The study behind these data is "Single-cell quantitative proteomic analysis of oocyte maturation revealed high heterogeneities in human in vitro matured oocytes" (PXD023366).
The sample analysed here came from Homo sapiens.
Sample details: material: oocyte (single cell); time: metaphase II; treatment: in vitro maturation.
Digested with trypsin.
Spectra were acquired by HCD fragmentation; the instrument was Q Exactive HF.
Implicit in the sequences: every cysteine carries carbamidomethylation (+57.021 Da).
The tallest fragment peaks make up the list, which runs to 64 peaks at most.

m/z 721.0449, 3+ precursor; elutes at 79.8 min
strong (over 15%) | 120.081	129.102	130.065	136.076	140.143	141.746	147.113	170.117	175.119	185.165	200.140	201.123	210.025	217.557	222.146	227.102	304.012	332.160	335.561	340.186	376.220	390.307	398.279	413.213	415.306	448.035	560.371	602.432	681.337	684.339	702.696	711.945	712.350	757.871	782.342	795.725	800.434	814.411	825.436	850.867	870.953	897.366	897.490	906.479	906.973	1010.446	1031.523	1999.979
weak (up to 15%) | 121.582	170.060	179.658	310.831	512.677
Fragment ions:
mz,ion
175.119,y1
800.434,y7
897.490,y8
684.339,y12++
757.871,y13++
814.411,y14++
870.953,y15++
906.479,y16++
1031.523,y18++
332.160,b3-H2O
120.081,F immonium
136.076,Y immonium
906.973,y16++ iso1
Peptide call: VSYALLFGDYLPQNIQAAR, carrying a sodium ion in place of a proton (+21.982 Da) at an undetermined site (prob. 90%)
Protein match: Protein sel-1 homolog 1 (SEL1L, Q9UBV2) | Protein positions: 225-243 | Taxon: Homo sapiens | Observed mass: 2160.113 Da